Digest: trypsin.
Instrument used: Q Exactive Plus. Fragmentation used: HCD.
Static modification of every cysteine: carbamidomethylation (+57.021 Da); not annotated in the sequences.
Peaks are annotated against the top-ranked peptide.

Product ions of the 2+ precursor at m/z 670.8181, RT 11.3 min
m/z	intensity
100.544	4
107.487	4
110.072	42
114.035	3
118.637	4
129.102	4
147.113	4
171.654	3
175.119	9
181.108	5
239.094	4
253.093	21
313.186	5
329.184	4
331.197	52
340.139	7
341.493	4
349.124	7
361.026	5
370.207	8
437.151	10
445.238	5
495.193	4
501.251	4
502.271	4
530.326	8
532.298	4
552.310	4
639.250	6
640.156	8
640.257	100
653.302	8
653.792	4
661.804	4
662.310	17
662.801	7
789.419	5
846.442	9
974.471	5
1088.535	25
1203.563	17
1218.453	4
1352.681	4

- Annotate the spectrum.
  175.119 y1 +R, 502.271 y5, 789.419 y8 +SSL, 846.442 y9 +G, 1088.535 y11 +NQ, 1203.563 y12 +D, 253.093 b2 +HD, 495.193 b4 +NQ, 639.250 b6 +GS, 349.124 b3-H2O, 661.804 parent-H2O^2, 662.310 parent-NH3^2, 313.186 LQA internal, 329.184 SLQ internal, 370.207 LQAG internal, 110.072 Imm-H

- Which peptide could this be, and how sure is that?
  HDNQGSSLQAGAR
Conf.: very strong, 99%

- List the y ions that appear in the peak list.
  y1, y5, y8, y9, y11 and y12.

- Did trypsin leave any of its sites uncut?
  There are none.